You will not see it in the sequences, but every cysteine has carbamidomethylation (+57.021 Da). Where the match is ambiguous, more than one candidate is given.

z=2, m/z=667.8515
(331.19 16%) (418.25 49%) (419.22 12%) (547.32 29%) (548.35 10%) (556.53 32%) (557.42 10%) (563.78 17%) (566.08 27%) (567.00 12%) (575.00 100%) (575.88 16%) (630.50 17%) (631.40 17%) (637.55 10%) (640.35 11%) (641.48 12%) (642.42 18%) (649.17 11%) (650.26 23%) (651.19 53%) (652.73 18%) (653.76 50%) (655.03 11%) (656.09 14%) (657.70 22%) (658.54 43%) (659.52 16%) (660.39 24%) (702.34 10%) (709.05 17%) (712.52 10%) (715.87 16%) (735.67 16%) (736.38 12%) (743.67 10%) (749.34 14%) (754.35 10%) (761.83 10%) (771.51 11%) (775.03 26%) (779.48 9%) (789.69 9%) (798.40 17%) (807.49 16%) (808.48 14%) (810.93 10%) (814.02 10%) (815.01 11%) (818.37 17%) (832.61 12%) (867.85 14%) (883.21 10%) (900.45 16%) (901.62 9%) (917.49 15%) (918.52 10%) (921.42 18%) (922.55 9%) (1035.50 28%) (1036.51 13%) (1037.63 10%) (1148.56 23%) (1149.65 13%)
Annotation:
m/z 331.19: y3 +PSK
m/z 418.25: y4 +S
m/z 547.32: y5 +E
m/z 660.39: y6 +I
m/z 807.49: y7 +F
m/z 921.42: y8 +N
m/z 1035.50: y9 +N
m/z 1148.56: y10 +L
m/z 575.00: y10++
m/z 917.49: b8
m/z 900.45: b8-NH3
m/z 658.54: parent-H2O++
m/z 419.22: y4 isotope
m/z 548.35: y5 isotope
m/z 901.62: b8-NH3 isotope
m/z 918.52: b8 isotope
m/z 922.55: y8 isotope
m/z 1036.51: y9 isotope
m/z 1149.65: y10 isotope
Peptide candidates:
* SVLNNFIESPSK [99%]
Modified residues: none
Precursor mass error: +0.5 ppm
Protein's organism: Homo sapiens
Precursor neutral mass: 1333.688 Da
Order taken from the database: S1-V2, P10-K12

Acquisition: The sample was taken from Homo sapiens. enzyme=trypsin. Recorded with CID fragmentation (instrument: LTQ Orbitrap Elite). MS2 resolution: low (0.5 m/z tolerance).